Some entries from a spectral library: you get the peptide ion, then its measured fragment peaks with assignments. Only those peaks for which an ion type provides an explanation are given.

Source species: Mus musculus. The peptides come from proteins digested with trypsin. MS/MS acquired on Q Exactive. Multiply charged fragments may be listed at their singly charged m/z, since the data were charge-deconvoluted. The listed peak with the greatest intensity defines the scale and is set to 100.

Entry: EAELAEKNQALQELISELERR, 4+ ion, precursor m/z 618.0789
157.133(7.6) [LA-CO internal]
166.114(14.3) [y2²⁺]
173.092(42.2) [a2]
175.119(17.4) [y1]
183.076(33.4) [b2-H2O]
185.129(7.6) [LA internal]
201.087(28.6) [b2]
215.139(12.0) [EL-CO internal]
243.135(10.3) [EL internal]
312.119(30.1) [b3-H2O]
330.129(13.7) [b3]
331.220(15.0) [y2]
371.191(11.9) [LQE internal]
425.203(27.4) [b4-H2O]
443.225(10.3) [AEKN internal]
496.242(13.0) [b5-H2O]
627.845(7.4) [y10-H2O²⁺]
772.394(12.8) [y6-NH3]
784.432(8.1) [y13-NH3²⁺]
789.422(12.5) [y6]
902.505(12.4) [y7]
995.484(8.8) [b9-H2O]
1014.049(10.7) [y17²⁺]
1015.591(27.6) [y8]
1144.635(49.7) [y9]
1254.686(7.9) [y10-H2O]
1255.663(33.7) [y10-NH3]
1272.691(95.8) [y10]
1385.775(100.0) [y11]
1456.812(66.4) [y12]
1584.871(33.9) [y13]
1698.913(91.5) [y14]
1827.007(55.5) [y15]
1938.036(23.5) [y16-H2O]
1956.048(23.5) [y16]
2027.085(55.9) [y17]
2140.170(32.2) [y18]
2251.194(23.2) [y19-H2O]
2269.217(20.5) [y19]
2340.250(7.3) [y20]
Estimated probability: 0.99

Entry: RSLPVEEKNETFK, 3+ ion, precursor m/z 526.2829
120.081(26.4) [imm. F]
129.102(81.2) [y1-H2O]
130.087(31.3) [y1-NH3]
147.113(37.5) [y1]
227.642(14.0) [b4²⁺]
294.181(12.1) [y2]
329.230(7.8) [a3]
357.224(100.0) [b3]
395.229(8.0) [y3]
439.226(7.0) [y7-H2O²⁺]
524.272(4.7) [y4]
553.345(40.2) [b5]
620.305(6.1) [y5-H2O]
638.311(24.9) [y5]
654.391(11.0) [a6]
682.387(36.9) [b6]
811.429(16.9) [b7]
895.452(13.4) [y7]
1006.483(6.7) [y8-H2O]
1024.492(14.5) [y8]
Estimated probability: 0.99